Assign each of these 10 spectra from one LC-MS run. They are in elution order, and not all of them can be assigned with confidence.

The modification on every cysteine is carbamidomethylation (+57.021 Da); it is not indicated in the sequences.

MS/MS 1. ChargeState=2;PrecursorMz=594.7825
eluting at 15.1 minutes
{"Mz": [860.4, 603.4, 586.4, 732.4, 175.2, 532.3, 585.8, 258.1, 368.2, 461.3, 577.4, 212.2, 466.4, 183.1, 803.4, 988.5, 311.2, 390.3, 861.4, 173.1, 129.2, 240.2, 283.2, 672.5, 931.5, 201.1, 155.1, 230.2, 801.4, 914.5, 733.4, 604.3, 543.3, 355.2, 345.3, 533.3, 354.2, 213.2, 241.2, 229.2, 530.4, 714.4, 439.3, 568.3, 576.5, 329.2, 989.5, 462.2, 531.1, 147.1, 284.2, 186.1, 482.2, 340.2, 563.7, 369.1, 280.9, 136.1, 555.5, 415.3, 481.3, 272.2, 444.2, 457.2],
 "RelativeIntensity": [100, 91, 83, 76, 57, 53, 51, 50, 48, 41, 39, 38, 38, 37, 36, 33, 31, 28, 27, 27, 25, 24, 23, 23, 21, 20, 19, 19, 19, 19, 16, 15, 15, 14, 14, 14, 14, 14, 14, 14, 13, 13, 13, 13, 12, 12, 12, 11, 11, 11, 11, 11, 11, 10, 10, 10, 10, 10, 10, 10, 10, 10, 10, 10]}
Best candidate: EAAGGFPPAESR (70%); or EAGAGFPPAESR (15%)
Two adjacent residues could be the other way round.
Fragment matches (best match):
m/z 173.1: a2
m/z 175.2: y1
m/z 183.1: b2-18
m/z 201.1: b2
m/z 272.2: b3
m/z 311.2: b4-18
m/z 329.2: b4
m/z 368.2: b5-18
m/z 369.1: b5-18 isotope
m/z 444.2: y4-18
m/z 530.4: y11^2+
m/z 585.8: parent-18^2+
m/z 803.4: y7
m/z 860.4: y8
m/z 861.4: y8 isotope
m/z 988.5: y10
m/z 989.5: y10 isotope

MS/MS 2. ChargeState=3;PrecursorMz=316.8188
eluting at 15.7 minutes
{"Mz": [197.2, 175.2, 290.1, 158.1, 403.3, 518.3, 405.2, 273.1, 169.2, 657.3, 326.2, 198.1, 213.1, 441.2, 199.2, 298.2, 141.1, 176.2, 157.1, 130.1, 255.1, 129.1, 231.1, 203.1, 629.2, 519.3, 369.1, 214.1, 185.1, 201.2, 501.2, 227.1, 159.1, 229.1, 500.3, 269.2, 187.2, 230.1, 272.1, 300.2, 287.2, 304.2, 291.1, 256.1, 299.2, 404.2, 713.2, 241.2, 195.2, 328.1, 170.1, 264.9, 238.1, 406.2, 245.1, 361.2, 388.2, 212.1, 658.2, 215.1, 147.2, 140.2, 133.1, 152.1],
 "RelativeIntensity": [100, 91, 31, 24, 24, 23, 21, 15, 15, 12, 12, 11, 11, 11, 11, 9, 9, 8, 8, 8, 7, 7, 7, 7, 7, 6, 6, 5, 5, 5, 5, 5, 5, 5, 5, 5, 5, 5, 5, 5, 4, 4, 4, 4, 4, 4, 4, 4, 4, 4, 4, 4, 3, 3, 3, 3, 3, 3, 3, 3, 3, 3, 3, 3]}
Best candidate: no peptide assigned

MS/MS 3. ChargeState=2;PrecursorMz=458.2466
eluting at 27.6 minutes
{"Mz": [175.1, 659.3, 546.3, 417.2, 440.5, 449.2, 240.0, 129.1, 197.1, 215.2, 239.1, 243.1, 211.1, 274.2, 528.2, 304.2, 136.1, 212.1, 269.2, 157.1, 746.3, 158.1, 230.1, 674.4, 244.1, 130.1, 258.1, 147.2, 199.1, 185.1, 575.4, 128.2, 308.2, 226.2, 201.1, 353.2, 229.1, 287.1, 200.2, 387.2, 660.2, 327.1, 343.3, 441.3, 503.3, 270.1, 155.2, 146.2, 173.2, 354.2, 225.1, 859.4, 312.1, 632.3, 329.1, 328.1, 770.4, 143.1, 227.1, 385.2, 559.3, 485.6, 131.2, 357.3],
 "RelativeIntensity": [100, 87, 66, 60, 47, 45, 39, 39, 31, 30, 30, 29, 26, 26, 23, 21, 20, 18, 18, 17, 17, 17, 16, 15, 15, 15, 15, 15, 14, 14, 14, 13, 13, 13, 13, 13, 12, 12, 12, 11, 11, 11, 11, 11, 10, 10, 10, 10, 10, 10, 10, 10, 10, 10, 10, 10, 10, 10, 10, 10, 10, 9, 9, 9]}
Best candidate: QQLELER (75%); or QQIEIER (15%)
Leucine and isoleucine cannot be told apart here.
Fragment matches (best match):
m/z 157.1: y1-18
m/z 175.1: y1
m/z 229.1: a2
m/z 239.1: b2-18
m/z 240.0: b2-17
m/z 287.1: y2-17
m/z 304.2: y2
m/z 353.2: b3-17
m/z 417.2: y3
m/z 449.2: parent-18^2+
m/z 528.2: y4-18
m/z 546.3: y4
m/z 659.3: y5
m/z 660.2: y5 isotope
m/z 770.4: y6-17

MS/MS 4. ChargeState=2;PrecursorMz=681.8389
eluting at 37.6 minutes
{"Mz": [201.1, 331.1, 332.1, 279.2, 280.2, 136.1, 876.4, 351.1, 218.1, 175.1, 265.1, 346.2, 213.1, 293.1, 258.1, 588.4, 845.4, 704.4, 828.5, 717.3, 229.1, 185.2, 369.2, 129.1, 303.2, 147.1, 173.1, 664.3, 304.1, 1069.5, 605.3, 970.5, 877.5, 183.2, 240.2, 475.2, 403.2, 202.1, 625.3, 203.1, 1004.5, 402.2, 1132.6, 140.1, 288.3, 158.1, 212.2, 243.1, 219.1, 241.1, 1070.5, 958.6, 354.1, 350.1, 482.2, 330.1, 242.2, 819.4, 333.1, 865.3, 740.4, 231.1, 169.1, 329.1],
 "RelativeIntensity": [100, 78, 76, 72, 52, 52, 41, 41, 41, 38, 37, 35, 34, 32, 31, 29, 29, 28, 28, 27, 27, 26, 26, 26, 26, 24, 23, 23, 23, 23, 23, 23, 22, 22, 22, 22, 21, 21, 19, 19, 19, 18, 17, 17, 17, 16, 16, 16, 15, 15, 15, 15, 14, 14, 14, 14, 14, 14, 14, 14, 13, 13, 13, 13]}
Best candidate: ETSSLQELEAQK (99%)
PTMs: none | Formula: C56H95N15O24 | Order not fixed by the main ion series: E1-T2, A10-Q11
Fragment matches:
m/z 129.1: y1-18
m/z 147.1: y1
m/z 213.1: b2-18
m/z 231.1: b2
m/z 329.1: y3-17
m/z 346.2: y3
m/z 475.2: y4
m/z 588.4: y5
m/z 717.3: y6
m/z 828.5: y7-17
m/z 845.4: y7
m/z 958.6: y8
m/z 1132.6: y10

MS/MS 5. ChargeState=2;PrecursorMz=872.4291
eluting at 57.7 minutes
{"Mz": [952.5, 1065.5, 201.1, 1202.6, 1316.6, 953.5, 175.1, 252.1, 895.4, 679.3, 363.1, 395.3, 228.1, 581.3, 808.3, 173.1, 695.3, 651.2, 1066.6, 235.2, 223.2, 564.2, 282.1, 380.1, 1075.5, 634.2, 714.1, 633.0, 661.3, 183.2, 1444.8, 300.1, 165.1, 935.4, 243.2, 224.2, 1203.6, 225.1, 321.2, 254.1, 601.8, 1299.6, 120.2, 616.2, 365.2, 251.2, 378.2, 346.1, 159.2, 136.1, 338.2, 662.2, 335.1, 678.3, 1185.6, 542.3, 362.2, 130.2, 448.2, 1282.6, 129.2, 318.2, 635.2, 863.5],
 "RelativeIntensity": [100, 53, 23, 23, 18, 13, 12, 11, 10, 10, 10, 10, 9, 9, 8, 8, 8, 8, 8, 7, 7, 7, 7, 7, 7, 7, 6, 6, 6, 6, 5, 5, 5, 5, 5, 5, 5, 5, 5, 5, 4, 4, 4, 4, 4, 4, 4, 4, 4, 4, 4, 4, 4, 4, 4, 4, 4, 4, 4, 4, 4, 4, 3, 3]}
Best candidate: no reliable match

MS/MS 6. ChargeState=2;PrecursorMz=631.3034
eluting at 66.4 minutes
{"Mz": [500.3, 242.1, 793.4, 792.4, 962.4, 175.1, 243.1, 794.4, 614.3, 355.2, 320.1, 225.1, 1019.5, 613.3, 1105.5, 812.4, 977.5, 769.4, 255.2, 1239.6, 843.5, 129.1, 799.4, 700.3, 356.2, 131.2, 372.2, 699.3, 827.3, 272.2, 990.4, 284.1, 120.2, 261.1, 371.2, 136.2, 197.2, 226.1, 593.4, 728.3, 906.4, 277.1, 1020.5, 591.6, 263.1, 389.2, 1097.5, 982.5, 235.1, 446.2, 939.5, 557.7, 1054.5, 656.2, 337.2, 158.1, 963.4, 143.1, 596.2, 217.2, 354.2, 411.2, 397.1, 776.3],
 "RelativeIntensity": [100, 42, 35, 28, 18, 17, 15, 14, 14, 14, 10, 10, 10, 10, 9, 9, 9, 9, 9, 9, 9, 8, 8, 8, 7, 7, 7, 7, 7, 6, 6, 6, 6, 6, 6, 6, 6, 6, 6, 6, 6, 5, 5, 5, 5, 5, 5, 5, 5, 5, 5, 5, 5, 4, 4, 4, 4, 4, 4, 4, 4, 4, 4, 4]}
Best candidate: no reliable match

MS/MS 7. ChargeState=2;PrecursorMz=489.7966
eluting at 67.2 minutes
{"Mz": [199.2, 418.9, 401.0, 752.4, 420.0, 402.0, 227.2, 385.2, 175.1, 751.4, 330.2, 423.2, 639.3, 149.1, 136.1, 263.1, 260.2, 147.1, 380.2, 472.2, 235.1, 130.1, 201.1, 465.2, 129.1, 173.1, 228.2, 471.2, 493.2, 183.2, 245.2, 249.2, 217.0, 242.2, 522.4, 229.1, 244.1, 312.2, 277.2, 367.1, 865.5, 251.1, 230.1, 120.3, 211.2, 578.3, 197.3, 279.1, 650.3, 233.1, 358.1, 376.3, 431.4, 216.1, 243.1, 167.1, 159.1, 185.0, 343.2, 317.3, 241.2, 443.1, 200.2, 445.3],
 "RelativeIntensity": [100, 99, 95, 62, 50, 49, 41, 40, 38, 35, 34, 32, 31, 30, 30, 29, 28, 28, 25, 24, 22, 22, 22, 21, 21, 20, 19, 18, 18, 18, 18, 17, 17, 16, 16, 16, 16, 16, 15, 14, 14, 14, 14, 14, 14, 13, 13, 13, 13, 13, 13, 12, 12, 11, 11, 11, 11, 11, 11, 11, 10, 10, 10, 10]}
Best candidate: LLLTDYLK (90%)
PTMs: none | Formula: C47H79N9O13 | Order not fixed by the main ion series: T4-D5
Fragment matches:
m/z 136.1: immonium Y
m/z 147.1: y1
m/z 199.2: a2
m/z 227.2: b2
m/z 242.2: y2-18
m/z 260.2: y2
m/z 312.2: a3
m/z 423.2: y3
m/z 639.3: y5
m/z 752.4: y6
m/z 865.5: y7

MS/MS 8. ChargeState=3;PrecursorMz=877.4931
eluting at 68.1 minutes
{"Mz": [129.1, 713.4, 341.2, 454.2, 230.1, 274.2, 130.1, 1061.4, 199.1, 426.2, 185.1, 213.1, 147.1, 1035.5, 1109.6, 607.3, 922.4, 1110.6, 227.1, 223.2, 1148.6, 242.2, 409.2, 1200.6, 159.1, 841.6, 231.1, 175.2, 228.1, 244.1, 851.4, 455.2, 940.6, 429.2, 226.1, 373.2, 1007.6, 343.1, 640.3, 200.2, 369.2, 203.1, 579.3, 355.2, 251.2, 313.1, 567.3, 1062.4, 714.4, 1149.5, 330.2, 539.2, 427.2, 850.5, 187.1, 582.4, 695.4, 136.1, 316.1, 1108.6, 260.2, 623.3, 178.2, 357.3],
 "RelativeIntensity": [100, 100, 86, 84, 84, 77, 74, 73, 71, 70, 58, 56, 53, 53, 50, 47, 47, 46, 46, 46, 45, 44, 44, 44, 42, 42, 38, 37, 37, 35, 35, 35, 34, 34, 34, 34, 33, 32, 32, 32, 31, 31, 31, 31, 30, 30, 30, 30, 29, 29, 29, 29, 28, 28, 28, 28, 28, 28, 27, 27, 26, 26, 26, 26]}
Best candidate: not identified

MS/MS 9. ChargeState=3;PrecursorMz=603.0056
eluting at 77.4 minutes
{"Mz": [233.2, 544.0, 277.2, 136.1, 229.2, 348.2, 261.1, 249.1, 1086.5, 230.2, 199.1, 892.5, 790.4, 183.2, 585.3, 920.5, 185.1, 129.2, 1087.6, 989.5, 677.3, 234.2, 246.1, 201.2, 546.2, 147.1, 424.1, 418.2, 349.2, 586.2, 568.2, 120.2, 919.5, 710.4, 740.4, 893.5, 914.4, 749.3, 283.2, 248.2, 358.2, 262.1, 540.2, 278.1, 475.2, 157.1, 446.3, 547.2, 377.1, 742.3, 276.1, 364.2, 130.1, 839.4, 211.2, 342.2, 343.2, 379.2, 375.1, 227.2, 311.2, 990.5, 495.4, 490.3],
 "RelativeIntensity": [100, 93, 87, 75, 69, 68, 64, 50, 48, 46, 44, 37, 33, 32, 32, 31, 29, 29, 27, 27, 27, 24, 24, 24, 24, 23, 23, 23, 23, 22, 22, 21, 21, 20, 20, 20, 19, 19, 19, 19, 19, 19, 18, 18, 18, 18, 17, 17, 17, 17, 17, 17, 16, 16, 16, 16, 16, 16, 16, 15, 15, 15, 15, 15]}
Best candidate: unassigned

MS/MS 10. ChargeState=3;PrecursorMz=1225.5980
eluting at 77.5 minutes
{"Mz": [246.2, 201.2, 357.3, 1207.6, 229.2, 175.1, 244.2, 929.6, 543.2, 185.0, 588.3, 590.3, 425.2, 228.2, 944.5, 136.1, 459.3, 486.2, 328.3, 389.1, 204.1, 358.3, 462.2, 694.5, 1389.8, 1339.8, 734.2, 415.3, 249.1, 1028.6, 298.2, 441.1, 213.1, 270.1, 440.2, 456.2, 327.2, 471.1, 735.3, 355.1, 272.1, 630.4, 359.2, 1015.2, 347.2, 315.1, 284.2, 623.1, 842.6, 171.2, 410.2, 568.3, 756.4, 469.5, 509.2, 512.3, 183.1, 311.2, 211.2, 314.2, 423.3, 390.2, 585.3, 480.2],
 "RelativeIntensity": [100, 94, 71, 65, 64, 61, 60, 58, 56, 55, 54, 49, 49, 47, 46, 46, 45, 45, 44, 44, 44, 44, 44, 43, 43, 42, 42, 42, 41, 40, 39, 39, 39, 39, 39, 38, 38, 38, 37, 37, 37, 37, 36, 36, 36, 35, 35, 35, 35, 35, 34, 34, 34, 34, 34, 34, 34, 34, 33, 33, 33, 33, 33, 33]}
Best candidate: DLINEACWDISSSGVNLQSMDSSHVSLVQLTLR (90%)
PTMs: only the fixed ones | Formula: C155H252N44O55S2 | Order not fixed by the main ion series: D1-L2, I3-N4, A6-D21, S22-H24, L27-V28, Q29-L30, T31-L32
Fragment matches:
m/z 175.1: y1
m/z 201.2: a2
m/z 229.2: b2
m/z 270.1: y2-18
m/z 314.2: a3
m/z 389.1: y3
m/z 456.2: b4
m/z 585.3: b5
m/z 630.4: y5
m/z 842.6: y7
m/z 929.6: y8
m/z 1028.6: y9
m/z 1339.8: y12

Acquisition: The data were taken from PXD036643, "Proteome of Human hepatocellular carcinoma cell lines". In terms of species, the sample is from Homo sapiens. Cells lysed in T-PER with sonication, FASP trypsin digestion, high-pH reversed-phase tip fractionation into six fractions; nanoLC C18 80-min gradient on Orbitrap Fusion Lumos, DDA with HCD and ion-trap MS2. Conditions of this sample: run type: fraction series; strain: HCCLM3; material: cultured cells; health: hepatocellular carcinoma; medium: DMEM with 10% fetal bovine serum; extract: whole-cell lysate tryptic peptides, high-pH reversed-phase fractionated; fraction: 1. The proteins were cleaved with trypsin. Fragmented using HCD. Fragment masses are of low resolution, good to about 0.5 m/z.